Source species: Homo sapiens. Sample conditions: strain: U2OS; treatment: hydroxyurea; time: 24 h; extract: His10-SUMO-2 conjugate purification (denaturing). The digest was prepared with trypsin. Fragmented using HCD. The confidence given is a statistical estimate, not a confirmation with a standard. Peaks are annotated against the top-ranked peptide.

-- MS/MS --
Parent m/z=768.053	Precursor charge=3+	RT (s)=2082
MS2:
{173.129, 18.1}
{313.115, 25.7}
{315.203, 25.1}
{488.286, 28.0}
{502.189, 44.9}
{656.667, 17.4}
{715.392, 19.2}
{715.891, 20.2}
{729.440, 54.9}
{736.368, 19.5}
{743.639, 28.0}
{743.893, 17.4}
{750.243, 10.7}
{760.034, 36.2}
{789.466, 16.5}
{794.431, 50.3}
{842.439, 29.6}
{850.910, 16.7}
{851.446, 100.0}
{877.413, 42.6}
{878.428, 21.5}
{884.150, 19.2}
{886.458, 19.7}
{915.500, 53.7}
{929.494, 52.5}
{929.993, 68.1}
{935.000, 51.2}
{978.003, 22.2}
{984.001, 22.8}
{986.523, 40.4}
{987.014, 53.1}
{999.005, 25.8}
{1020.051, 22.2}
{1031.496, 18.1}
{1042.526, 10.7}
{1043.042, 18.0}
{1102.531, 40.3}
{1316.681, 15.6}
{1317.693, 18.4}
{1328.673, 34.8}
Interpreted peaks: 729.44 -> y6 | 915.50 -> y8 | 1316.68 -> y12 | 715.39 -> y13^2 | 794.43 -> y15^2 | 851.45 -> y16^2 | 929.49 -> y18^2 | 986.52 -> y19^2 | 502.19 -> b5 | 842.44 -> y16-H2O^2 | 978.00 -> y19-NH3^2 | 1042.53 -> y20-NH3^2 | 313.12 -> b3-H2O | 715.89 -> y13^2+i | 929.99 -> y18^2+i | 1317.69 -> y12+i
Best candidate: [+43.0058]-GTENGVNGTLTSNVADSPRNKK
Chance of being right: 90%
Mods: carbamylation on the N-terminus | Elemental formula: C92H156N32O37 | Share of listed intensity explained: 50% | Cleavages seen: 9 of 21 | Protein: Translocating chain-associated membrane protein 1 (TRAM1, Q15629) | Position in protein: 349-370 | Protein's organism: Homo sapiens | Precursor neutral mass: 2301.137 Da